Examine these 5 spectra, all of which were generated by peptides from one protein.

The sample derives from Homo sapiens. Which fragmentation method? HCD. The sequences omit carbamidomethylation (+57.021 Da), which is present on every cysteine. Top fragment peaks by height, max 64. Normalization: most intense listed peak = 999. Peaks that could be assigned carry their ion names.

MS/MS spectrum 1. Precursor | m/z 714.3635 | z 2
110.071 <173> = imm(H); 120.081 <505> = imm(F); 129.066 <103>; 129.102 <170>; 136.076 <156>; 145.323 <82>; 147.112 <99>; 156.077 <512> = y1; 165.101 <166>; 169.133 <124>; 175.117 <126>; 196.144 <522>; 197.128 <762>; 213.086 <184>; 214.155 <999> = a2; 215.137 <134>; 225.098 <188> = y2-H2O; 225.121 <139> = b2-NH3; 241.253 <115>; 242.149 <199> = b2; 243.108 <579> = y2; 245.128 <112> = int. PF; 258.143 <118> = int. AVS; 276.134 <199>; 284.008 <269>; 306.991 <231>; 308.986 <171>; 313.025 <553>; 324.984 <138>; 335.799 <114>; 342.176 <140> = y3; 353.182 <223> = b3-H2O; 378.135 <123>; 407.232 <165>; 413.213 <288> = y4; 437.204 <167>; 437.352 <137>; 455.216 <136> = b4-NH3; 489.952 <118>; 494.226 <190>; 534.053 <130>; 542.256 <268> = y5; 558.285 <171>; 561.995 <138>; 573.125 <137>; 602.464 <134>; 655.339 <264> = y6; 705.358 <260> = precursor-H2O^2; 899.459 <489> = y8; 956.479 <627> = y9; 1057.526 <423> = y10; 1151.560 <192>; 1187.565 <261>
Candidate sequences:
  QIETGPFLEAVSH, 99%

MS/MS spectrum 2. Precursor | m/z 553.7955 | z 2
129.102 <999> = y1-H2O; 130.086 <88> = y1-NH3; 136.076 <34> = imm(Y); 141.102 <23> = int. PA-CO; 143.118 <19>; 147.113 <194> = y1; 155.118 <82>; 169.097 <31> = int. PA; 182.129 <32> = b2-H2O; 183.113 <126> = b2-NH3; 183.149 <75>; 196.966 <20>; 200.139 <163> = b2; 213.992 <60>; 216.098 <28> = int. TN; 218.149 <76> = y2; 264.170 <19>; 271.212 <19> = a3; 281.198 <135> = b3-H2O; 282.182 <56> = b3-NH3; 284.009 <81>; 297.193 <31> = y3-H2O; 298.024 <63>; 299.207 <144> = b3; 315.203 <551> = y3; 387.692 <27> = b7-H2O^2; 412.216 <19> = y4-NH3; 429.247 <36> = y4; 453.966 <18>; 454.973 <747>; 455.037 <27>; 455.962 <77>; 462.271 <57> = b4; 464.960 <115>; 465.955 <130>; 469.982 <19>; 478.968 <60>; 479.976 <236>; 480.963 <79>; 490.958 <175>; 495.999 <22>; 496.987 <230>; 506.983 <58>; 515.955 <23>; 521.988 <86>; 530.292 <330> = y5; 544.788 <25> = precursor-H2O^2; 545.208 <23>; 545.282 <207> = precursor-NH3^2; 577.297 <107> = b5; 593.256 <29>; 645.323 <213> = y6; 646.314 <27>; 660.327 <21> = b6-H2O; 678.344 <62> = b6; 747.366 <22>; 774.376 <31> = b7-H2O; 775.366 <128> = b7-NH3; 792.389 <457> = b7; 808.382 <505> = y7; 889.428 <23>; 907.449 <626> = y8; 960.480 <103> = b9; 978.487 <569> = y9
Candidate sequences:
  KAVYDTNPAK, 99%

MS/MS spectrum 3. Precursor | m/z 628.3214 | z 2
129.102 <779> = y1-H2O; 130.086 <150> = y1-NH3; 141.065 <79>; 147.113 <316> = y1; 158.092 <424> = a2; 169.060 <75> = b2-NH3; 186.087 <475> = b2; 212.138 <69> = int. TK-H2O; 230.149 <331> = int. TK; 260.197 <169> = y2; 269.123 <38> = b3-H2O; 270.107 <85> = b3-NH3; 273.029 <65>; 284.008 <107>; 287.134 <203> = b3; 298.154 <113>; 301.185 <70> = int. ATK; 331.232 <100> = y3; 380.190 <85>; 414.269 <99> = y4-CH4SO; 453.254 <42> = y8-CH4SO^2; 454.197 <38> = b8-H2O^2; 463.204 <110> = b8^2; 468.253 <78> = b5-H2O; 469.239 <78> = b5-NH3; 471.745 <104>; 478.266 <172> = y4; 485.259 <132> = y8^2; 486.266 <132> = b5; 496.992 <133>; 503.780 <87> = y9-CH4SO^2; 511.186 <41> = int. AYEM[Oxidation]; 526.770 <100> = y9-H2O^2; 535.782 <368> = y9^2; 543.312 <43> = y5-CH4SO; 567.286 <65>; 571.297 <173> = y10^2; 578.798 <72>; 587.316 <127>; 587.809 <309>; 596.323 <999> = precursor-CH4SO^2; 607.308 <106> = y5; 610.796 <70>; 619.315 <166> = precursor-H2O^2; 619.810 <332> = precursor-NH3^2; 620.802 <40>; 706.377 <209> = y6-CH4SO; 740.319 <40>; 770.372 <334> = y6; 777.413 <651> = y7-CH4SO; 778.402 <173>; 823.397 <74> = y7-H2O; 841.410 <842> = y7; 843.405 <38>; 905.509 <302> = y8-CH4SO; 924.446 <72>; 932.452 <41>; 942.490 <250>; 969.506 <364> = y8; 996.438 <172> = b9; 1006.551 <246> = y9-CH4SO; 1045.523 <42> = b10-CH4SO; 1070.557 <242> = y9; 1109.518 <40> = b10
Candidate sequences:
  NATKAYEM[Oxidation]ALK, 99%

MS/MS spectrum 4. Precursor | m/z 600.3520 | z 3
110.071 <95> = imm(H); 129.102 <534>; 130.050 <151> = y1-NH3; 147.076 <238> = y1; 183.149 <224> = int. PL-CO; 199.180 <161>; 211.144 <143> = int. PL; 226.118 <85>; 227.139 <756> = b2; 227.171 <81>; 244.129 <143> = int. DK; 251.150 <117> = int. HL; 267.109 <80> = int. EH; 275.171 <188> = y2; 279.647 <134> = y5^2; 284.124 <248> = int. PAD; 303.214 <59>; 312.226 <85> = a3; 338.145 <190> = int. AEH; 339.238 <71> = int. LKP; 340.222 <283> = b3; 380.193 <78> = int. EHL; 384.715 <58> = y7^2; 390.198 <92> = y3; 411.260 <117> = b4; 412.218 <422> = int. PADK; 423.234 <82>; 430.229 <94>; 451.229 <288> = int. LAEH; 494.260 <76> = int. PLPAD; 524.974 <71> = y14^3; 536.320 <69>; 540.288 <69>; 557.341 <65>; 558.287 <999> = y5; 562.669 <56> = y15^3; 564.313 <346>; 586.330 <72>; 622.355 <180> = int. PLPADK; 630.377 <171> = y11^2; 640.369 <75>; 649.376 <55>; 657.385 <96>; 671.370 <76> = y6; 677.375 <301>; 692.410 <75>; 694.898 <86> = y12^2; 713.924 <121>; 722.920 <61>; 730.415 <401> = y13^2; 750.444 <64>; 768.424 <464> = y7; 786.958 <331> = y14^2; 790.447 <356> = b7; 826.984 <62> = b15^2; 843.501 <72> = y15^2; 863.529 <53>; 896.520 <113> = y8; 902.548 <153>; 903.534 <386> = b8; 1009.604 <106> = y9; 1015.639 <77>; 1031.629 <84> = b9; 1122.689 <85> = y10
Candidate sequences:
  [Acetyl]-ALLAEHLLKPLPADKQ, 99%

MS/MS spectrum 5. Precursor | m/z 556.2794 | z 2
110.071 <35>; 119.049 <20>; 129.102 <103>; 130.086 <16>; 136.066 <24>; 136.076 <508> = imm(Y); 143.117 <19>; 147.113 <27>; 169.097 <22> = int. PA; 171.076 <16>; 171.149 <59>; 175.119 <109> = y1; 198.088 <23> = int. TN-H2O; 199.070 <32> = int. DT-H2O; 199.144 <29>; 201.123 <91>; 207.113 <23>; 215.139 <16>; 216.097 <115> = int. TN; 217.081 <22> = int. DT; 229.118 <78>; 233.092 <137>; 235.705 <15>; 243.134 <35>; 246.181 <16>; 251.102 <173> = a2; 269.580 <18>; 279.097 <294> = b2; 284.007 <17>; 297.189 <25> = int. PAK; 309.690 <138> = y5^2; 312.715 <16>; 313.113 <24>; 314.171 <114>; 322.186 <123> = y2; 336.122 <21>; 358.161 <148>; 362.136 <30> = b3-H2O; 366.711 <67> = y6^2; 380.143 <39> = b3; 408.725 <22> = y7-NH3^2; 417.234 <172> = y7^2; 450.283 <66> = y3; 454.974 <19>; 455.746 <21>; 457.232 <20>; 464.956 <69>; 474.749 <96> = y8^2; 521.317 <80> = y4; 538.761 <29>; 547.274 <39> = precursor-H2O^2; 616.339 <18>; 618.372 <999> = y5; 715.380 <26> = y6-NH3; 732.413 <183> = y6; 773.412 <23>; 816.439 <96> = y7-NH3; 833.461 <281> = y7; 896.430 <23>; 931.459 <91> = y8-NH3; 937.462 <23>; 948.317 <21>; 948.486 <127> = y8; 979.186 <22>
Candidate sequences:
  YDTNPAKFR, 99%

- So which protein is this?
  Glycolipid transfer protein (GLTP, Q9NZD2).

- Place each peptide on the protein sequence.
  ALLAEHLLKPLPADKQ (2-17), QIETGPFLEAVSH (17-29), KAVYDTNPAK (57-66), YDTNPAKFR (60-68), NATKAYEMALK (127-137).

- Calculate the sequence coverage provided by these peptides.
  51 of the 209 residues, or 24%.